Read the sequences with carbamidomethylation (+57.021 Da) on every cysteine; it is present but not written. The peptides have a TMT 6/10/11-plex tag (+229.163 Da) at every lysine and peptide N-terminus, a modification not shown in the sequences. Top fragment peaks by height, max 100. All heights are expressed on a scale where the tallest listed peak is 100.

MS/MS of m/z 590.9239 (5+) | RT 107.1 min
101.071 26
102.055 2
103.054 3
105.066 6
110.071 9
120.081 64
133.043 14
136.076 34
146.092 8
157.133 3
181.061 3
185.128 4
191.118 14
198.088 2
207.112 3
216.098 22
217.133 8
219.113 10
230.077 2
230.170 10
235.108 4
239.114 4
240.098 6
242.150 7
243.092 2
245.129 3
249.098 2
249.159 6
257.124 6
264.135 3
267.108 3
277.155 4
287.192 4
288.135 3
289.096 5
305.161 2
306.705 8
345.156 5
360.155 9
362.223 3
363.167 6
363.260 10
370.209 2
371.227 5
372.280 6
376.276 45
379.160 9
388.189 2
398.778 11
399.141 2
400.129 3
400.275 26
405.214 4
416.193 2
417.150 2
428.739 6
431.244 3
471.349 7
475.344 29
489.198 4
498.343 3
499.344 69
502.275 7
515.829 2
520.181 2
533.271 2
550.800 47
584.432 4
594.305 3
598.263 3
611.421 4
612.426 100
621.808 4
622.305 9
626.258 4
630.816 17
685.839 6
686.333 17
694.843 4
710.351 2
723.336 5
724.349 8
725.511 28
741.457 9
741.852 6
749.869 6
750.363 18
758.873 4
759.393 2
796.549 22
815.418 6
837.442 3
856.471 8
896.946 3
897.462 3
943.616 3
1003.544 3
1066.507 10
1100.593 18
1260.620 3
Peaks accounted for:
- 376.28: y1 +K
- 475.34: y2 +V
- 306.71: y3++ +H
- 371.23: y4++ +E
- 856.47: y5 +D
- 428.74: y5++
- 1003.54: y6 +F
- 502.28: y6++
- 1100.59: y7 +P
- 550.80: y7++
- 1260.62: y8 +C
- 630.82: y8++
- 694.84: y9++ +Q
- 758.87: y10++ +Q
- 815.42: y11++ +L
- 896.95: y12++ +Y
- 287.19: b1 +G
- 400.28: b2 +L
- 499.34: b3 +V
- 612.43: b4 +L
- 725.51: b5 +I
- 796.55: b6 +A
- 943.62: b7 +F
- 362.22: y4-H2O++
- 621.81: y8-H2O++
- 622.31: y8-NH3++
- 685.84: y9-H2O++
- 686.33: y9-NH3++
- 749.87: y10-H2O++
- 750.36: y10-NH3++
- 372.28: a2
- 471.35: a3
- 584.43: a4
- 157.13: IA-CO internal
- 185.13: IA internal
- 191.12: AF-CO internal
- 198.09: SQ-H2O internal
- 207.11: FS-CO internal
- 216.10: SQ internal
- 217.13: PF-CO internal
- 219.11: AF internal
- 235.11: FS internal
- 239.11: EH-CO internal
- 242.15: LQ internal
- 245.13: PF internal
- 249.10: EH-H2O internal
- 249.16: YL-CO internal
- 257.12: QQ internal
- 267.11: EH internal
- 277.16: YL internal
- 289.10: QC internal
- 345.16: FSQ-H2O internal
- 360.16: PFD internal
- 363.17: FSQ internal
- 370.21: LQQ internal
- 379.16: SQY internal
- 405.21: QYL internal
- 489.20: PFDE internal
- 533.27: QYLQ internal
- 626.26: PFDEH internal
- 101.07: immonium Q
- 102.06: immonium E
- 110.07: immonium H
- 120.08: immonium F
- 133.04: immonium C(cam)
- 136.08: immonium Y
- 230.17: intact tag
Candidate: GLVLIAFSQYLQQCPFDEHVK, 0.99
Modified residues: only the fixed ones; Elemental formula: C131[13C]8H214N30[15N]2O36S; Calculated monoisotopic mass: 2949.5828 Da; Precursor error: +0.1 ppm; Intensity explained: 86%; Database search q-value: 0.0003; Taxon: Bos taurus; Neutral mass: 2949.583 Da; Order taken from the database: S8-Q9

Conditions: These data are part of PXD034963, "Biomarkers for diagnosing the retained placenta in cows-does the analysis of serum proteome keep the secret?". This one is from Bos taurus. Sample conditions: material: serum; time: 12-24 h after calving; mixed groups: retained placenta and physiologic puerperium samples plus pooled internal standard. Cleavage enzyme: trypsin. Recorded on Q Exactive.